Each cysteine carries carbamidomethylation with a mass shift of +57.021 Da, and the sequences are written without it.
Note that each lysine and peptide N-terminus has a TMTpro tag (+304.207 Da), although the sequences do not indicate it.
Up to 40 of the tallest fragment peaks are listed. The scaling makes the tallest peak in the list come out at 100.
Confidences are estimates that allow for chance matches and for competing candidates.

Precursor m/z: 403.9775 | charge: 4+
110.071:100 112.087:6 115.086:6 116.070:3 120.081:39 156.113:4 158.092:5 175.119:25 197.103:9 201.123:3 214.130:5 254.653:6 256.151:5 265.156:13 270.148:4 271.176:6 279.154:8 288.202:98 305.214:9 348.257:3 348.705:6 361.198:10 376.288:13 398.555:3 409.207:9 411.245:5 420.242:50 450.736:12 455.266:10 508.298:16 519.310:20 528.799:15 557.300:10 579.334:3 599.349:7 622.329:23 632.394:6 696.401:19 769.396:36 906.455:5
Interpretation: DHFGRPPVDIR - confident
Modified residues: only the fixed ones
Monoisotopic mass: 1611.8806 Da
Precursor error: +0.2 ppm
Bond coverage: 7 of 10
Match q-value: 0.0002
From protein: SR-related and CTD-associated factor 8 (SCAF8, Q9UPN6)
Position in protein: 1058-1068
Species: Homo sapiens
Observed mass: 1611.881 Da
Peak identities:
110.071 100 imm(H)
112.087 6 imm(R-NH3)
115.086 6 ?
116.070 3 ?
120.081 39 imm(F)
156.113 4 ?
158.092 5 y1-NH3
175.119 25 y1
197.103 9 ?
201.123 3 ?
214.130 5 internal GR
254.653 6 ?
256.151 5 ?
265.156 13 ?
270.148 4 b2-H2O(2+)
271.176 6 y2-NH3
279.154 8 b2(2+)
288.202 98 y2
305.214 9 intact tag
348.257 3 ?
348.705 6 y6(2+)
361.198 10 internal FGR
376.288 13 ?
398.555 3 y10(3+)
409.207 9 internal PPVD
411.245 5 ?
420.242 50 b1
450.736 12 b5-NH3(2+)
455.266 10 y8(2+)
508.298 16 ?
519.310 20 ?
528.799 15 y9(2+)
557.300 10 b2
579.334 3 ?
599.349 7 y5
622.329 23 ?
632.394 6 ?
696.401 19 y6
769.396 36 ?
906.455 5 ?

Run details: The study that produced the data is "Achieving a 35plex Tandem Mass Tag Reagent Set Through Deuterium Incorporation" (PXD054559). Sample source (organism): Homo sapiens. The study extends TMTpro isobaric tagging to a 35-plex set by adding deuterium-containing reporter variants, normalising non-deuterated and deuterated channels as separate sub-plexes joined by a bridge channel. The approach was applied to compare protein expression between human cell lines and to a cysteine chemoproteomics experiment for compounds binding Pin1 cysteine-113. The sample: material: cells. Peptides were generated by digestion with trypsin. Peptides were fragmented with HCD.